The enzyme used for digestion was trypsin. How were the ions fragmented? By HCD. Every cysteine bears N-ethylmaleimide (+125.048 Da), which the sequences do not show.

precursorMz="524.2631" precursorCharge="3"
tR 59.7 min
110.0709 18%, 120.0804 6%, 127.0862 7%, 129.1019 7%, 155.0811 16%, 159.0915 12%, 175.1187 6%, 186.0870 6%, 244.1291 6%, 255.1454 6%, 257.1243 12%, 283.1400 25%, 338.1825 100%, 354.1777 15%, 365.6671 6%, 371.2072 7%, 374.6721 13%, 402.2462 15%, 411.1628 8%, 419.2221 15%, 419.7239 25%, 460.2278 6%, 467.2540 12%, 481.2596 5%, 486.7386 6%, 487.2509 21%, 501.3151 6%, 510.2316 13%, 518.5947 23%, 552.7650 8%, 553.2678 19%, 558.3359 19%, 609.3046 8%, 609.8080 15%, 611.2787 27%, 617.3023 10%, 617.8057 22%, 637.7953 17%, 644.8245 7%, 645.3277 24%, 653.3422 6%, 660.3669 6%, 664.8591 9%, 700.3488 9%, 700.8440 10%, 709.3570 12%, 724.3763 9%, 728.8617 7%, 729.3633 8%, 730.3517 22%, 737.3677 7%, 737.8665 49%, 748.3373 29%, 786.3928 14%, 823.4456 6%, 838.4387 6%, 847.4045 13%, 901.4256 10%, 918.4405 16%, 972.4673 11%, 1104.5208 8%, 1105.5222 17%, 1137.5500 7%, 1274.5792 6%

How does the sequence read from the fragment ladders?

For precursor m/z 524.2631 and charge 3+: neutral mass 1569.767 Da.

y ladder, starting at 19.018 for water plus a proton, read from the C-terminus:
y1 175.1187: +156.1009 = R
y2 338.1825: +163.0638 = Y
y4 510.2316: +172.0491 = perhaps D + G (order unknown)
y5 611.2787: +101.0471 = T
y6 748.3373: +137.0586 = H
y7 847.4045: +99.0672 = V
y8 918.4405: +71.0360 = A
y9 1104.5208: +186.0803 = W
Remaining mass between the last y ion and MH+: 466.25 = a gap of unknown composition

Starting from a proton (1.007), the b series reads from the N-terminus:
b2 155.0811: +154.0738 = perhaps G + P (order unknown)
b3 283.1400: +128.0589 = Q
b4 354.1777: +71.0377 = A
b6 653.3422: +299.1645 = perhaps L/I + W (order unknown)
b7 724.3763: +71.0341 = A
b8 823.4456: +99.0693 = V

Given the precursor mass, the b ion at 354.1777 and the y ion at 1104.5208 break bonds that are 113.08 apart: L/I

These singly charged ions give only part of the sequence: [gap 154.0738]QALWAVHT[gap 172.0491]YR. L = Leu or Ile.

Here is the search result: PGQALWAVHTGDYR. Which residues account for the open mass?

PG weighs 154.074, for the gap of 154.0738.
GD weighs 172.048, for the gap of 172.0491.
Whole peptide: calculated 1569.769 Da, measured 1569.767.

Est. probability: 0.99
Matched peaks:
110.0709: imm(H)
127.0862: a2
155.0811: b2
159.0915: imm(W)
175.1187: y1
186.0870: internal-GQ
255.1454: a3
257.1243: internal-GQA
283.1400: b3
338.1825: y2
354.1777: b4
365.6671: y6-H2O²⁺
371.2072: internal-ALW
374.6721: y6²⁺
411.1628: internal-HTGD
510.2316: y4
552.7650: y9²⁺
609.3046: y10²⁺
611.2787: y5
617.3023: b12²⁺
644.8245: y11²⁺
653.3422: b6
724.3763: b7
737.3677: y13²⁺
748.3373: y6
823.4456: b8
847.4045: y7
918.4405: y8
1104.5208: y9